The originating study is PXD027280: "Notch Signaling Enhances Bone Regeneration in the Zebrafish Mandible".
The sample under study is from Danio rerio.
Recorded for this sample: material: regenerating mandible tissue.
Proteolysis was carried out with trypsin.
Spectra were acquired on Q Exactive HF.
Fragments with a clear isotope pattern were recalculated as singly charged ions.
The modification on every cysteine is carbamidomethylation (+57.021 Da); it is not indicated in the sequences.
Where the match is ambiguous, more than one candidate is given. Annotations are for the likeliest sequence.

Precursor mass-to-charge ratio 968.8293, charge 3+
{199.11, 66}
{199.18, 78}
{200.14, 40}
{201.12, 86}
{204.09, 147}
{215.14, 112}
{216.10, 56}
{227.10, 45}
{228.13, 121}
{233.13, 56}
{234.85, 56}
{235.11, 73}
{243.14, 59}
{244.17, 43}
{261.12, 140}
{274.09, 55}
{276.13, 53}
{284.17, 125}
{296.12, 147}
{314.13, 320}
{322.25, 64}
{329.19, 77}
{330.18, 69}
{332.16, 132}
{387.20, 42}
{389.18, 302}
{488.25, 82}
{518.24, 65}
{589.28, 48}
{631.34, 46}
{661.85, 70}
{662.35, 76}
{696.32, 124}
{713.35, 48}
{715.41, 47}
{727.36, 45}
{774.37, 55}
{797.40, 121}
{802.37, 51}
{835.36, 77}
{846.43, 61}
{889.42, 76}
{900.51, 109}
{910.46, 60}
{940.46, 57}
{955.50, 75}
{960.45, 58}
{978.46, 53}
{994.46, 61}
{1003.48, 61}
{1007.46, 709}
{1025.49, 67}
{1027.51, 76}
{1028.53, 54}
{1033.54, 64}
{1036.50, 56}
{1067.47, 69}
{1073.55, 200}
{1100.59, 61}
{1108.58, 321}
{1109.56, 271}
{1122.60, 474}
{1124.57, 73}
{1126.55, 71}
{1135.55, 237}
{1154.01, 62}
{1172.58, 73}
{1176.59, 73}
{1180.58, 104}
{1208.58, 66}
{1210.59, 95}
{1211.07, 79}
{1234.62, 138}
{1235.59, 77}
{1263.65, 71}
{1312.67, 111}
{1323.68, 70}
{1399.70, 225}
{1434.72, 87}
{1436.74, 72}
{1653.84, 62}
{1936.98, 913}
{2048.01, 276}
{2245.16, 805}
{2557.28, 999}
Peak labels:
  235.11 b2
  296.12 int(PTD-H2O)
  314.13 int(PTD)
  330.18 b3-H2O
  696.32 y5
  940.46 b9-H2O
  1007.46 y8
  1122.60 y20++
  1135.55 y9
  1234.62 y10
  1434.72 y12
  1653.84 b16-NH3
  2048.01 y18
  2557.28 y23
Top hit: FSIPTDPVTNEGLVTVVKPVDFEMNR (high)
PTMs: none
Molecular formula: C130H206N32O41S
Theoretical neutral mass: 2903.4739 Da
Mass error: -2.7 ppm
Bond coverage: 9 of 25
Source protein: Cadherin-2 (cdh2, Q90275)
Taxon: Danio rerio
Observed mass: 2903.466 Da
Order not shown by the fragments: F1-S2, P4-D6, P7-V8, T9-V14, T15-V16, P19-D21, F22-R26